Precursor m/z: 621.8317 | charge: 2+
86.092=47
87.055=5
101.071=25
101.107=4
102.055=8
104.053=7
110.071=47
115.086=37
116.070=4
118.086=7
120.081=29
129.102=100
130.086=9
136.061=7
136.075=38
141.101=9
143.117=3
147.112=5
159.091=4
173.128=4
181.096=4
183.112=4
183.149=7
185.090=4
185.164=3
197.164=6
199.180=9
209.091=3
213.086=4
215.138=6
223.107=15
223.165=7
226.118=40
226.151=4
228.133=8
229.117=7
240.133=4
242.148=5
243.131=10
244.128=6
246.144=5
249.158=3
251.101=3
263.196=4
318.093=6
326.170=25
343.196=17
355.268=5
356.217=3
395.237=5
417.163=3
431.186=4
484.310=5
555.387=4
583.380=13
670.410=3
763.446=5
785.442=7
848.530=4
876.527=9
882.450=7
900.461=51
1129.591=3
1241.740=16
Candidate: KLLEVSDDPQV (confidence 99%)
Precursor error: -1.2 ppm
Explained intensity: 28%
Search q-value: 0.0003
Protein match: V-type proton ATPase subunit H (ATP6V1H, Q9UI12)
Protein positions: 396-406
Species: Homo sapiens
Order not fixed by the main ion series: K1-L3
Assigned peaks: 101.07: Imm-Q; 101.11: a_1; 102.06: Imm-E; 118.09: y_1; 228.13: y_2-H2O; 229.12: y_2-NH3; 246.14: y_2; 318.09: internal SDD; 326.17: y_3-NH3; 343.20: y_3; 355.27: b_3; 356.22: internal LLE; 417.16: internal VSDD; 484.31: b_4; 555.39: a_5; 583.38: b_5; 670.41: b_6; 785.44: b_7; 882.45: b_8-H2O; 900.46: b_8

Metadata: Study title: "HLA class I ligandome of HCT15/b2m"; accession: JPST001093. The sample derives from Homo sapiens. The spectra come from peptides that were not subjected to protease digestion. Analysis was carried out on Q Exactive.